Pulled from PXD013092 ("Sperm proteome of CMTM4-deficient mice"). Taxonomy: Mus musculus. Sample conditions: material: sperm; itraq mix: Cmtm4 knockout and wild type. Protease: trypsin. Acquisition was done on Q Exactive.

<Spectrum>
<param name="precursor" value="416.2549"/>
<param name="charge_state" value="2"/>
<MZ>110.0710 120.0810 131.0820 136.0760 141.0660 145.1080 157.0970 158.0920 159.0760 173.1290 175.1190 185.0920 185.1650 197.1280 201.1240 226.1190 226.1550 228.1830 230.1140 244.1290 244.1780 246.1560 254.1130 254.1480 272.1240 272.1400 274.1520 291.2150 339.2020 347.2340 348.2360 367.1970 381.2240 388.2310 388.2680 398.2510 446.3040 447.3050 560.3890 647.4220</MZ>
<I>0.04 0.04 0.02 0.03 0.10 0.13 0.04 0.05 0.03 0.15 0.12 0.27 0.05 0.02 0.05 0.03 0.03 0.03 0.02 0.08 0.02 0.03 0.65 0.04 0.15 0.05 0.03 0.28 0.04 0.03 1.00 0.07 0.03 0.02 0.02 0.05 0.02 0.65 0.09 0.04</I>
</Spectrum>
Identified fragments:
291.2150 → y1 +K(itraq4)
348.2360 → y2 +G
447.3050 → y3 +V
560.3890 → y4 +L
647.4220 → y5 +S
185.0920 → b2 +(ac)-AA
272.1240 → b3 +S
254.1130 → b3-H2O
367.1970 → b4-H2O
157.0970 → a2
244.1290 → a3
131.0820 → int AS-CO
141.0660 → int AS-H2O
159.0760 → int AS
173.1290 → int SL-CO
201.1240 → int SL
145.1080 → whole tag
Interpretation: (ac)-AASLVGK(itraq4)
Estimated probability: 0.99
PTMs: acetylation on the N-terminus and an iTRAQ 4-plex tag on K7
Formula: C34[13C]3H66N9[15N]O11
Theoretical neutral mass: 830.4984 Da
Precursor error: -3.7 ppm
Matched intensity: 81%
Bond coverage: 5 of 6
Protein match: Inosine triphosphate pyrophosphatase (Itpa, Q9D892)
Location: 2-8
Organism: Mus musculus
Stretches of unproven order: A1-A2